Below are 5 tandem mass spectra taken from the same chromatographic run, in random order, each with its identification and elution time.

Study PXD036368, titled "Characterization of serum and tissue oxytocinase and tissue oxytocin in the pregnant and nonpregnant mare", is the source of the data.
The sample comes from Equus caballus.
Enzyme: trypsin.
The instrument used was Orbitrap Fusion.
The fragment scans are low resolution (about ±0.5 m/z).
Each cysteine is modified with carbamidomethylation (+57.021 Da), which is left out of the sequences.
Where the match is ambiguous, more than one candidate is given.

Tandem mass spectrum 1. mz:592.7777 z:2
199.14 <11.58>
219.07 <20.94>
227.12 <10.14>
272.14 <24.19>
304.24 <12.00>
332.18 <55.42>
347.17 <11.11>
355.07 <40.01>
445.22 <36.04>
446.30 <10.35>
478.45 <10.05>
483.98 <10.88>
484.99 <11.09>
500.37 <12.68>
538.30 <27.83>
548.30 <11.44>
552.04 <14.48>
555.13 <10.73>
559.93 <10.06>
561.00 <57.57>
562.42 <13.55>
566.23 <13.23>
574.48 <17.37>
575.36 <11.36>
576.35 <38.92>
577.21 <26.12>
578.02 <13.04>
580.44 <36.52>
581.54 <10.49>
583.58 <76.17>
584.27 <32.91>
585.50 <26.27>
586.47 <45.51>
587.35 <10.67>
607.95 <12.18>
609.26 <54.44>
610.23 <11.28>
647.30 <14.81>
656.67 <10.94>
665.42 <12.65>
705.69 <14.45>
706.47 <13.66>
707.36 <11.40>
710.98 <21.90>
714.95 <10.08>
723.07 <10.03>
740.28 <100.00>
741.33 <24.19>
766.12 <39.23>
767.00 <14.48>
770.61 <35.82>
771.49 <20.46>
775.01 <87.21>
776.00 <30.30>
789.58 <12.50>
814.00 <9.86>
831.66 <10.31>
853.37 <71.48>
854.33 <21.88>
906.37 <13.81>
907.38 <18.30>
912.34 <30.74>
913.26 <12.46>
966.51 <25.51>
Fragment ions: b2 at 219.07, a3 at 304.24, b3 at 332.18, b4 at 445.22, b4 iso1 at 446.30, y8^2+ at 483.98, y4 at 538.30, a5 at 548.30, b5 at 576.35, p-H2O^2+ at 583.58, y5 at 609.26, y5 iso1 at 610.23, b6 at 647.30, y6 at 740.28, y6 iso1 at 741.33, y7 at 853.37, y7 iso1 at 854.33, y8 at 966.51
Likeliest peptide: M[Oxidation]ALLMAEM[Oxidation]SR, 99%
Recorded at 18.8 min

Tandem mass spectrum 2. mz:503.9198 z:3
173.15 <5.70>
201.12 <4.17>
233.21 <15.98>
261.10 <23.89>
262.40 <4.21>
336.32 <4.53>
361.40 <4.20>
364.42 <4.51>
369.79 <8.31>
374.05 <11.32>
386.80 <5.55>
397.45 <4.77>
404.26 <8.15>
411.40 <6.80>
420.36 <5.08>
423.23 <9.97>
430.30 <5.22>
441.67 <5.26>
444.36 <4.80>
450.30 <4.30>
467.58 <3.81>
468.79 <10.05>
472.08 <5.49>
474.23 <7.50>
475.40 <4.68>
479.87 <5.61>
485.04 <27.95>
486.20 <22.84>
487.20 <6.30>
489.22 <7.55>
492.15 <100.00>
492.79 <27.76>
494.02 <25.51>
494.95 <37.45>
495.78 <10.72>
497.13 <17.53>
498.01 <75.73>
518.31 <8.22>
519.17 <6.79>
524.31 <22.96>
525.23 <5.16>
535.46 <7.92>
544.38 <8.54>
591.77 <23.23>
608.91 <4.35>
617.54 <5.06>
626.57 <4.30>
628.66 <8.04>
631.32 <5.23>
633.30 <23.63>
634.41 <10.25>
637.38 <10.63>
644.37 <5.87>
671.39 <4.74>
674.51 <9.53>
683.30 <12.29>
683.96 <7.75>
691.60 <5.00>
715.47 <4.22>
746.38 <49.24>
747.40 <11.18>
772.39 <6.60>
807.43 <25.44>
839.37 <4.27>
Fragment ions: b7^2+ at 369.79, y6^2+ at 386.80, b8^2+ at 420.36, y3 at 423.23, b5 at 497.13, p-H2O^3+ at 498.01, y4 at 524.31, y4 iso1 at 525.23, b10^2+ at 544.38, y10^2+ at 626.57, y5 at 671.39, y11-H2O^2+ at 674.51, y11^2+ at 683.30, y6 at 772.39, b8 at 839.37
Likeliest peptide: GSNTHLQTFTFTR, 99%
Recorded at 20.8 min

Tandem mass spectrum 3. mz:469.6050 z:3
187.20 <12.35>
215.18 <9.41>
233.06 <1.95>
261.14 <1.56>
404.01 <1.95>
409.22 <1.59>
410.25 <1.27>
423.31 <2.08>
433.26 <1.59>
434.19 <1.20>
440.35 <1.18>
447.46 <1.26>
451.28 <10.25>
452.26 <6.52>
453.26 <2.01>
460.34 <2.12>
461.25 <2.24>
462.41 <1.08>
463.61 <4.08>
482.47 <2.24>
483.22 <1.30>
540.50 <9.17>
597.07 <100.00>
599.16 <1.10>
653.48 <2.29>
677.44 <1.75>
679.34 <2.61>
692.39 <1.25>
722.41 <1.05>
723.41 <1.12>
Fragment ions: a2 at 187.20, b2 at 215.18, y10^2+ at 540.50, y11^2+ at 597.07, y12^2+ at 653.48
Likeliest peptide: TLLDAVAQLPTHK, 99%
Recorded at 31.3 min

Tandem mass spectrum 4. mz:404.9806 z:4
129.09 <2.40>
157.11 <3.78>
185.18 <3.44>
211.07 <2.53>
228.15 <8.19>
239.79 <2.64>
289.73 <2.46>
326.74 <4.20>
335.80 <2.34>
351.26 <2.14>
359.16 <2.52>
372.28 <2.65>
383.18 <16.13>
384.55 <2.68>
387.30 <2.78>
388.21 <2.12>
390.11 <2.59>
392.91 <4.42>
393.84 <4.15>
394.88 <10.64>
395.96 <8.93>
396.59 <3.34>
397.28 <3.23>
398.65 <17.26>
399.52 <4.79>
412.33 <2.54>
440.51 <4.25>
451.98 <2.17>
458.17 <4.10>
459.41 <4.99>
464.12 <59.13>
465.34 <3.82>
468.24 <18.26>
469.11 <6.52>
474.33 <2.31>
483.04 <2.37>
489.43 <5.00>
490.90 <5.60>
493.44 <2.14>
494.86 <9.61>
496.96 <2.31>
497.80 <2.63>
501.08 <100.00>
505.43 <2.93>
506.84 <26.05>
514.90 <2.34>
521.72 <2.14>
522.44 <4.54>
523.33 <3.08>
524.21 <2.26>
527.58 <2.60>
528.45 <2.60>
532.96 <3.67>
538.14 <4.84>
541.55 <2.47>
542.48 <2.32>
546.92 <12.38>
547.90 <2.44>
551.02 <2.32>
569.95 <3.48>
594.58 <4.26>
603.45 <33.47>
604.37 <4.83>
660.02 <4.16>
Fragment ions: b2 at 228.15, y3 at 372.28, b4 at 412.33, y12^3+ at 464.12, y4 at 501.08, y13^3+ at 506.84, y9^2+ at 546.92, y10^2+ at 603.45
Likeliest peptide: VQALLDKYNAEKPK, 99%
Recorded at 14.6 min

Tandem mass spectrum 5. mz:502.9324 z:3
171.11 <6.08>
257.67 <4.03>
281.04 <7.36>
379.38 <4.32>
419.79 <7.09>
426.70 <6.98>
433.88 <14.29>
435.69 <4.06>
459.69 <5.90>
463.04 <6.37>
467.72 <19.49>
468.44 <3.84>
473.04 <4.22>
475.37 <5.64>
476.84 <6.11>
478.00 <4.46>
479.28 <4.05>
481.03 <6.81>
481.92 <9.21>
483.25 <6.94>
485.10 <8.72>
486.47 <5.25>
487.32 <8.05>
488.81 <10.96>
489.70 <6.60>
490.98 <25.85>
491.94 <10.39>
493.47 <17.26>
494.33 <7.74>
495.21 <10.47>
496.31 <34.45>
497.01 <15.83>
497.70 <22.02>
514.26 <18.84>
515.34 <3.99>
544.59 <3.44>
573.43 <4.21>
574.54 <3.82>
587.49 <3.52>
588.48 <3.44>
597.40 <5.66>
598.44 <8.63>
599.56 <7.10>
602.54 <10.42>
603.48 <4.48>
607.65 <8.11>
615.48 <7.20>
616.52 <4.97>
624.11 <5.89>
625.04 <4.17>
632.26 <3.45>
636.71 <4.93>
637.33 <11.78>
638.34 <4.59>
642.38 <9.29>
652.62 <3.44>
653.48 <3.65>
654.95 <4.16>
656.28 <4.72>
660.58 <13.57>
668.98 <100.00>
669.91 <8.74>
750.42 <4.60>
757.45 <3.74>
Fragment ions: b2 at 171.11, a5 at 487.32, y10-H2O^2+ at 602.54, y5 at 637.33, y5 iso1 at 638.34, y11^2+ at 668.98, y6 at 750.42, b7 at 757.45
Likeliest peptide: AVDKTNQLM[Oxidation]ETLK, 98%
Recorded at 13.8 min